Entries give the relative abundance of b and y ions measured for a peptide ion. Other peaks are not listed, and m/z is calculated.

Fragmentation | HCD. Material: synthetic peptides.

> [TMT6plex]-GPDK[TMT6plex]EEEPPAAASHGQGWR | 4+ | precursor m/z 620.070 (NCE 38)
175.12 16 = y1
287.19 11 = b1
361.20 2 = y2
370.68 11 = y6²⁺
414.20 2 = y7²⁺
418.22 6 = y3
428.77 23 = b4²⁺
449.72 1 = y8²⁺
485.24 1 = y9²⁺
493.29 41 = b5²⁺
499.27 30 = b3
546.28 6 = y4
557.81 59 = b6²⁺
603.30 50 = y5
617.81 2 = y12²⁺
622.33 100 = b7²⁺
670.86 33 = b8²⁺
719.38 5 = b9²⁺
740.36 16 = y6
754.90 14 = b10²⁺
790.42 6 = b11²⁺
825.94 2 = b12²⁺
827.39 16 = y7
869.46 1 = b13²⁺
898.43 10 = y8
969.46 9 = y9
985.57 2 = b5
1040.50 8 = y10
1114.61 3 = b6
1137.55 10 = y11
1234.61 3 = y12
1243.66 6 = b7

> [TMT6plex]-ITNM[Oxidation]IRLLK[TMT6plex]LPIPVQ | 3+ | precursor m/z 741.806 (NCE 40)
147.08 100 = y1
246.14 38 = y2
343.20 100 = y3
343.25 42 = b1
444.30 13 = b2
456.28 6 = y4
487.79 4 = b6²⁺
512.34 2 = y7²⁺
553.33 6 = y5
558.34 25 = b3
568.88 4 = y8²⁺
703.48 4 = y10²⁺
705.38 6 = b4
760.02 12 = y11²⁺
779.50 13 = b9²⁺
836.04 12 = b10²⁺
941.11 6 = b12²⁺
1136.76 6 = y8

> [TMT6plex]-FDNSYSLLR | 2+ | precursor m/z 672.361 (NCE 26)
175.12 100 = y1
288.20 5 = y2
377.24 19 = b1
401.29 4 = y3
488.32 6 = y4
492.27 91 = b2
606.31 10 = b3
693.34 17 = b4
738.41 9 = y6
852.46 92 = y7
856.40 20 = b5
943.44 40 = b6
967.48 29 = y8
1056.52 54 = b7
1169.60 51 = b8

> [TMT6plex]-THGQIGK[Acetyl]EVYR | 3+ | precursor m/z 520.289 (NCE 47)
175.12 89 = y1
234.64 100 = b2²⁺
263.15 34 = b3²⁺
327.18 40 = b4²⁺
331.22 74 = b1
338.18 39 = y2
437.25 37 = y3
468.28 53 = b2
525.30 85 = b3
566.29 49 = y4
653.36 37 = b4
736.40 14 = y5
766.44 4 = b5
793.42 72 = y6
823.46 7 = b6
906.50 18 = y7

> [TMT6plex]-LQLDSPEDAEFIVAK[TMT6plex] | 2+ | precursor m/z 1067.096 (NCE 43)
343.25 75 = b1
376.28 48 = y1
447.31 58 = y2
471.31 84 = b2
546.38 34 = y3
584.40 21 = b3
659.47 13 = y4
699.42 100 = b4
786.46 37 = b5
806.53 11 = y5
935.58 3 = y6
1006.61 7 = y7
1012.55 6 = b7
1121.64 2 = y8
1127.58 21 = b8
1198.62 7 = b9
1327.66 14 = b10
1347.74 4 = y10
1434.77 2 = y11
1474.73 4 = b11
1587.81 2 = b12

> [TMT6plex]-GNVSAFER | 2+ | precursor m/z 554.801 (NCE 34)
175.12 100 = y1
401.23 14 = b2
500.30 14 = b3
587.34 29 = b4
658.37 86 = b5
805.44 43 = b6
934.48 57 = b7

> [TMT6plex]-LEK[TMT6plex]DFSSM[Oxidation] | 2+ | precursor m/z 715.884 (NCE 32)
166.05 10 = y1
253.09 3 = y2
340.12 1 = y3
343.25 8 = b1
472.30 18 = b2
472.79 100 = b4²⁺
546.33 19 = b5²⁺
589.84 30 = b6²⁺
633.36 27 = b7²⁺
829.55 1 = b3
944.58 4 = b4
959.47 2 = y6
1088.51 3 = y7
1091.65 2 = b5
1178.68 2 = b6
1265.71 1 = b7

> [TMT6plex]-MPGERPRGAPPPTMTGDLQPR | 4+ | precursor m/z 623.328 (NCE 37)
175.12 12 = y1
272.17 10 = y2
351.87 2 = b7³⁺
361.21 7 = b1
370.87 5 = b8³⁺
394.55 4 = b9³⁺
400.23 5 = y3
400.72 4 = b5²⁺
426.90 48 = b10³⁺
459.25 100 = b11³⁺
491.60 23 = b12³⁺
513.31 35 = y4
515.28 3 = b3
525.29 31 = b13³⁺
531.94 2 = y15³⁺
555.81 3 = b8²⁺
568.97 7 = b14³⁺
591.32 8 = b9²⁺
602.65 5 = b15³⁺
606.81 3 = y11²⁺
621.66 2 = b16³⁺
628.34 8 = y5
639.85 4 = b10²⁺
644.33 5 = b4
660.00 20 = b17³⁺
678.35 5 = y19³⁺
685.36 33 = y6
688.38 5 = b11²⁺
740.38 5 = b19³⁺
786.41 44 = y7
787.43 25 = b13²⁺
852.95 6 = b14²⁺
917.45 21 = y8
1018.50 15 = y9
1115.55 15 = y10

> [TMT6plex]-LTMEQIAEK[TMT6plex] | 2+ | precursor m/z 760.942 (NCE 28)
343.25 100 = b1
376.28 91 = y1
444.30 44 = b2
505.32 40 = y2
575.34 25 = b3
576.36 77 = y3
689.44 32 = y4
704.39 50 = b4
817.50 32 = y5
832.44 42 = b5
945.53 29 = b6
946.54 35 = y6
1016.56 14 = b7
1077.58 14 = y7
1145.61 21 = b8
1178.63 32 = y8

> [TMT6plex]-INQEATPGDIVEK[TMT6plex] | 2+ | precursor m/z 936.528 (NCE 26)
343.25 37 = b1
376.28 47 = y1
457.30 16 = b2
505.32 27 = y2
585.36 15 = b3
604.39 17 = y3
714.40 36 = b4
717.47 52 = y4
785.44 34 = b5
832.50 5 = y5
886.48 89 = b6
889.52 5 = y6
986.57 100 = y7
1040.56 3 = b8
1087.62 21 = y8
1155.58 39 = b9
1158.66 23 = y9
1268.67 8 = b10
1287.70 11 = y10
1367.74 10 = b11
1496.78 13 = b12
1529.80 17 = y12

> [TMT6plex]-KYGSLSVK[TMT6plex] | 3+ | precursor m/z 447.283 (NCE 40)
376.28 100 = y1
475.34 37 = y2
521.33 19 = b2
562.38 64 = y3
578.35 23 = b3
665.38 27 = b4
675.46 4 = y4
778.47 2 = b5
819.51 1 = y6
865.50 1 = b6

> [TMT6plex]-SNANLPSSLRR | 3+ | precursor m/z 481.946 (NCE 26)
175.12 33 = y1
358.21 67 = y6²⁺
502.28 33 = b3
616.33 100 = b4
635.36 33 = b10²⁺
715.42 67 = y6
729.41 33 = b5

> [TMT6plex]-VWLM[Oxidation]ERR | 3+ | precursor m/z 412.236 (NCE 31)
166.11 100 = y2²⁺
175.12 53 = y1
230.63 18 = y3²⁺
329.24 50 = b1
331.22 10 = y2
453.73 5 = y6²⁺
460.26 7 = y3
515.32 96 = b2
530.79 7 = b6²⁺
607.30 2 = y4
628.40 33 = b3
775.44 3 = b4
904.48 7 = b5